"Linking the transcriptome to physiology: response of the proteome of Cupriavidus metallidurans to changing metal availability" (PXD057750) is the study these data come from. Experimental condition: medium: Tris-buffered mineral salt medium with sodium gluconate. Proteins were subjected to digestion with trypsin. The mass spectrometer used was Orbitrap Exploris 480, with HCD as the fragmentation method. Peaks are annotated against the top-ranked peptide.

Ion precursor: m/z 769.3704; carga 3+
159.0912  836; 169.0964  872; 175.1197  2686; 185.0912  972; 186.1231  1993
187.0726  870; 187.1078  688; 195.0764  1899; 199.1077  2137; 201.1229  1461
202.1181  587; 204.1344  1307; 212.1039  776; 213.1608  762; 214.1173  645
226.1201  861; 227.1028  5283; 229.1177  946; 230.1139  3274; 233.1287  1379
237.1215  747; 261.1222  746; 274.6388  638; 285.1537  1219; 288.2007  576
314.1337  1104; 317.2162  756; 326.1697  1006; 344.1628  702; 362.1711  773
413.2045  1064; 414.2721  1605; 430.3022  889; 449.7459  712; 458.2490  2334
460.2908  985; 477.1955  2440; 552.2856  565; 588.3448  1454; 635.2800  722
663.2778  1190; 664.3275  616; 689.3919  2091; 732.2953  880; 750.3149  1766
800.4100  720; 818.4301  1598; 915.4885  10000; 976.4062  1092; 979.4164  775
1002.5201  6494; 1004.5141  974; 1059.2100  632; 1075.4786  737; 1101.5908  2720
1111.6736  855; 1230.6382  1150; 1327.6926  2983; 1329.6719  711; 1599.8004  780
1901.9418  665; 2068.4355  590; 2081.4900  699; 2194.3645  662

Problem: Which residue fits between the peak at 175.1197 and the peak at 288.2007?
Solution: Spacing 113.0810 -> leucine or isoleucine (L/I), residue mass 113.0841.

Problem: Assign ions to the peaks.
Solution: 915.49: y8 | 1002.52: y9 | 227.10: int(PE) | 230.11: b2 | 1327.69: y12 | 1101.59: y10 | 175.12: y1 | 477.20: int(PYTD) | 458.25: y8++ | 199.11: int(PE-CO) | 689.39: y6 | 186.12: y3-H2O++ | 750.31: int(PYTDWS) | 818.43: y7 | 201.12: int(EV-CO) | 588.34: y5 | 233.13: int(PY-CO) | 663.28: int(PYTDW) | 1230.64: y11 | 314.13: int(SPE) | 413.20: int(SPEV) | 326.17: int(PEV) | 460.29: y4 | 185.09: int(SP) | 229.12: int(EV) | 169.10: int(VS-H2O) | 226.12: int(QP) | 159.09: Imm-W | 212.10: b2-H2O | 979.42: b8 | 362.17: int(PYT) | 261.12: int(PY) | 344.16: int(PYT-H2O) | 187.11: int(VS) | 202.12: a2 | 288.20: y2

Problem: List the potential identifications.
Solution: TQPYTDWSPEVSPETQATLR (99%)

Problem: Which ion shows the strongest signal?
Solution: m/z 915.4885 = y8; the last 8 residues (PETQATLR), charge 1+.

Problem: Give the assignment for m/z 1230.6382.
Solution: The ion y11 gives the peak at m/z 1230.6382; it corresponds to the last 11 residues (EVSPETQATLR), charge 1+.

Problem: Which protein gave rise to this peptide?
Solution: 3-deoxy-D-manno-oct-2-ulosonic acid (Kdo) hydroxylase (Rmet_0157, Q1LS33), residues 10 to 29.